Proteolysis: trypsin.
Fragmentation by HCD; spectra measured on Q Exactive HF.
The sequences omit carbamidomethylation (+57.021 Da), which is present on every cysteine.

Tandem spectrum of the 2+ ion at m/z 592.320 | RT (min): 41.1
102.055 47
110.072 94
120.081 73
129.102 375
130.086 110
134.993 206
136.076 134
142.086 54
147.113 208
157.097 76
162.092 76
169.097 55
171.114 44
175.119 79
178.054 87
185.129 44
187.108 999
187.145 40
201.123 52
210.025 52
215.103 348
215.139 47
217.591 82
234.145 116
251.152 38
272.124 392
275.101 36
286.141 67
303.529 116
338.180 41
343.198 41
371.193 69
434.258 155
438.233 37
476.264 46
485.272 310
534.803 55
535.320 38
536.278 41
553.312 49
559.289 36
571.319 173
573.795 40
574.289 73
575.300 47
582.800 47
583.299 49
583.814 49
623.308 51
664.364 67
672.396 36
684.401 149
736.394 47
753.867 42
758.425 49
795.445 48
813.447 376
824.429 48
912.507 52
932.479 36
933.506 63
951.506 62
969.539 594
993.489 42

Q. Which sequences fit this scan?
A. DVGVELHSLSK, almost certain, 99%

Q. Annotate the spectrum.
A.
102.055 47 E immonium
110.072 94 H immonium
120.081 73 unknown
129.102 375 y1-H2O
130.086 110 y1-NH3
134.993 206 unknown
136.076 134 unknown
142.086 54 unknown
147.113 208 y1
157.097 76 internal VG
162.092 76 unknown
169.097 55 unknown
171.114 44 unknown
175.119 79 unknown
178.054 87 unknown
185.129 44 unknown
187.108 999 a2
187.145 40 unknown
201.123 52 internal SL
210.025 52 unknown
215.103 348 b2
215.139 47 unknown
217.591 82 unknown
234.145 116 y2
251.152 38 internal LH
272.124 392 b3
275.101 36 unknown
286.141 67 internal GVE
303.529 116 unknown
338.180 41 internal LHS
343.198 41 a4
371.193 69 b4
434.258 155 y4
438.233 37 unknown
476.264 46 y9-H2O^2
485.272 310 y9^2
534.803 55 y10^2
535.320 38 unknown
536.278 41 unknown
553.312 49 y5-H2O
559.289 36 unknown
571.319 173 y5
573.795 40 unknown
574.289 73 unknown
575.300 47 unknown
582.800 47 unknown
583.299 49 unknown
583.814 49 unknown
623.308 51 unknown
664.364 67 unknown
672.396 36 unknown
684.401 149 y6
736.394 47 unknown
753.867 42 unknown
758.425 49 unknown
795.445 48 unknown
813.447 376 y7
824.429 48 unknown
912.507 52 y8
932.479 36 b9-H2O
933.506 63 unknown
951.506 62 unknown
969.539 594 y9
993.489 42 unknown